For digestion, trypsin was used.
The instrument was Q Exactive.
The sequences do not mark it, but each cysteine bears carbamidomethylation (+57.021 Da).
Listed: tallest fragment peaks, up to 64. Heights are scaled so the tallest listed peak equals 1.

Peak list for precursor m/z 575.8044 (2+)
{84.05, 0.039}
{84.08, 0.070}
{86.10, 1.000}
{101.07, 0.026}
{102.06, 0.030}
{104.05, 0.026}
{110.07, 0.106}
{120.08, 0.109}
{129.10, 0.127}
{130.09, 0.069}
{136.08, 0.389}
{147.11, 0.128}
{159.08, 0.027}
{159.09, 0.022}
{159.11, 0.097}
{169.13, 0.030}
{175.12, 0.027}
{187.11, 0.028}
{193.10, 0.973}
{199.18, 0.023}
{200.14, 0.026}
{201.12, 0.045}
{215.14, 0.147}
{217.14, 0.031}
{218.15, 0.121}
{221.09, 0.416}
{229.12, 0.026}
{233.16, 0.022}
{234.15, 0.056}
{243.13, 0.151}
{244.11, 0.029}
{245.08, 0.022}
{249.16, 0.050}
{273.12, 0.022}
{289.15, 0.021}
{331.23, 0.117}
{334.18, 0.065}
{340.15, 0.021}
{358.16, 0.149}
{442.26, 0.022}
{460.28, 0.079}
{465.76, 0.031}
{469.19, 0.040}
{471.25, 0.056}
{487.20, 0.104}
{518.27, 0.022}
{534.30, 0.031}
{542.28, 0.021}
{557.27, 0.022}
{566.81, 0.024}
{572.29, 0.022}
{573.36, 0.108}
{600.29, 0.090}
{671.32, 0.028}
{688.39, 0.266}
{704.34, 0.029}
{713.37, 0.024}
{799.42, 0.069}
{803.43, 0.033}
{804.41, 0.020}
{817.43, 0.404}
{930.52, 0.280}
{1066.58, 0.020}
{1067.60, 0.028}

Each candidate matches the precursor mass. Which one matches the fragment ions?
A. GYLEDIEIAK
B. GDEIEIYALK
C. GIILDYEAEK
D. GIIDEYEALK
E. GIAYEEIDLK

A

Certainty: 0.99
Fragment assignments:
147.11  y1 +K
218.15  y2 +A
331.23  y3 +I
460.28  y4 +E
573.36  y5 +I
688.39  y6 +D
817.43  y7 +E
930.52  y8 +L
465.76  y8(2+)
221.09  b2 +GY
334.18  b3 +L
129.10  y1-H2O
130.09  y1-NH3
200.14  y2-H2O
201.12  y2-NH3
442.26  y4-H2O
799.42  y7-H2O
193.10  a2
215.14  LE-CO internal
229.12  DI internal
243.13  LE internal
245.08  ED internal
340.15  LED-H2O internal
358.16  LED internal
471.25  LEDI internal
487.20  EDIE internal
84.05  imm(E-H2O)
84.08  imm(K-NH3)
86.10  imm(L/I)
102.06  imm(E)
136.08  imm(Y)